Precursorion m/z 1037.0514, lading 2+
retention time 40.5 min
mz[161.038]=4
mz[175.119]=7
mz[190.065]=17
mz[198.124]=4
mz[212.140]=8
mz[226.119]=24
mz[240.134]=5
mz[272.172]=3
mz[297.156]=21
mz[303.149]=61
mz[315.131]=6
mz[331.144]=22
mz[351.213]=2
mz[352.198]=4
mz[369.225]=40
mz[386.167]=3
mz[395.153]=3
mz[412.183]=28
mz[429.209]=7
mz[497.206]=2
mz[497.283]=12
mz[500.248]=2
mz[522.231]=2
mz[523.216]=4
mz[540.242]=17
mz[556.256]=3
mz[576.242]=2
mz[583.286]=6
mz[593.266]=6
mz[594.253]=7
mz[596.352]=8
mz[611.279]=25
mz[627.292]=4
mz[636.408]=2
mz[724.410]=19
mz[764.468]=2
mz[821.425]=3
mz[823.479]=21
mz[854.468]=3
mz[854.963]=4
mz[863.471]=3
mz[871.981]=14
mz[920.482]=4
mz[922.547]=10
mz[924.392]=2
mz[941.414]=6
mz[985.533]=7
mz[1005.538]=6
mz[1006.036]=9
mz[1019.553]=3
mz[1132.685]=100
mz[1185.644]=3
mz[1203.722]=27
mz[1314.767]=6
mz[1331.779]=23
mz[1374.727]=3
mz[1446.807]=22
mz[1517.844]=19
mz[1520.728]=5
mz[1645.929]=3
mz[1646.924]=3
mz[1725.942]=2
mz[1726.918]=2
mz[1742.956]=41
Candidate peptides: {"[Carbamidomethyl]-C[Carbamidomethyl]LPQADQAPLVVQVQPPR": "low"}
Labelled peaks: 1132.685 (y(10)), 303.149 (a(2)), 1742.956 (y(16)), 369.225 (y(3)), 412.183 (int PQAD), 1203.722 (y(11)), 611.279 (int PQADQA), 226.119 (int PQ), 1331.779 (y(12)), 1446.807 (y(13)), 331.144 (b(2)), 823.479 (y(7)), 297.156 (int PQA), 1517.844 (y(14)), 724.410 (y(6)), 540.242 (int PQADQ), 190.065 (a(1)), 871.981 (y(16)++), 497.283 (y(4)), 922.547 (y(8)), 596.352 (y(5)), 175.119 (y(1)), 315.131 (int QAD), 941.414 (b(8)), 198.124 (int PQ-CO), 352.198 (y(3)-NH3), 627.292 (b(5)), 556.256 (b(4)), 272.172 (y(2)), 386.167 (int ADQA), 863.471 (y(16)-NH3++), 1725.942 (y(16)-NH3), 636.408 (int PLVVQV), 351.213 (y(3)-H2O), 924.392 (b(8)-NH3)

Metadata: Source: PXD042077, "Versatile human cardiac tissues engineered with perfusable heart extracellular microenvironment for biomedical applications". Sample species: Sus scrofa domesticus. Decellularized porcine heart extracellular matrix (HEM) hydrogel, used as a scaffold for engineered human cardiac tissues, was profiled by bottom-up proteomics. The design tests reproducibility across production batches from one donor (A#1–A#3) and across different donor hearts (A, B, C). The sample: material: decellularized heart extracellular matrix hydrogel. The peptides result from digestion with trypsin. Run on Q Exactive HF, fragmented with HCD.